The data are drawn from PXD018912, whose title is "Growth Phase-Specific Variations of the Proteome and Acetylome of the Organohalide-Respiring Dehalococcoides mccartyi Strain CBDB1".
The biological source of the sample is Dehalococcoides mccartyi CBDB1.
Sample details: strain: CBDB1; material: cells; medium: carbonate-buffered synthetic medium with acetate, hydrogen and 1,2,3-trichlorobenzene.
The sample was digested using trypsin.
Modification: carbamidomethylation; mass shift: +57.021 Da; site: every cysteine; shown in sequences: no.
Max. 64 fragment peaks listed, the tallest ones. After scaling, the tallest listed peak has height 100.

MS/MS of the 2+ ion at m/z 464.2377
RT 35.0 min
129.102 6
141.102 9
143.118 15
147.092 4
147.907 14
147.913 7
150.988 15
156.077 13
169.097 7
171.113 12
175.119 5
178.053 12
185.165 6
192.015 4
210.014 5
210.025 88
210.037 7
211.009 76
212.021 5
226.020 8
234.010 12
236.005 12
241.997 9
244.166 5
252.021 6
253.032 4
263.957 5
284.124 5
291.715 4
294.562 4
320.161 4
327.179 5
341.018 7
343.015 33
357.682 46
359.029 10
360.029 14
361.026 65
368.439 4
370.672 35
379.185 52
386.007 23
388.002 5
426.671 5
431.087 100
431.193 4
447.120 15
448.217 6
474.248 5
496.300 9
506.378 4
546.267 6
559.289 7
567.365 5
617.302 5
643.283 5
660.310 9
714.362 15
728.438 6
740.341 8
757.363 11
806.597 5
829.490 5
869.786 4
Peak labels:
156.077 y1
327.179 y2
474.248 y3
660.310 y5
757.363 y6
379.185 y6 2+
171.113 b2
643.283 y5-NH3
740.341 y6-NH3
370.672 y6-NH3 2+
143.118 a2
Plausible peptides:
* VAPADFK(carb)H: probable, 90%
Share of listed intensity explained: 18%; Cleavages seen: 5 of 7; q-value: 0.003; Protein match: Pyridine nucleotide-disulfide oxidoreductase family protein (cbdbA1059, A0A916KMQ1); Location: 428-435; Taxon: Dehalococcoides mccartyi; Order taken from the database: V1-A2, A4-D5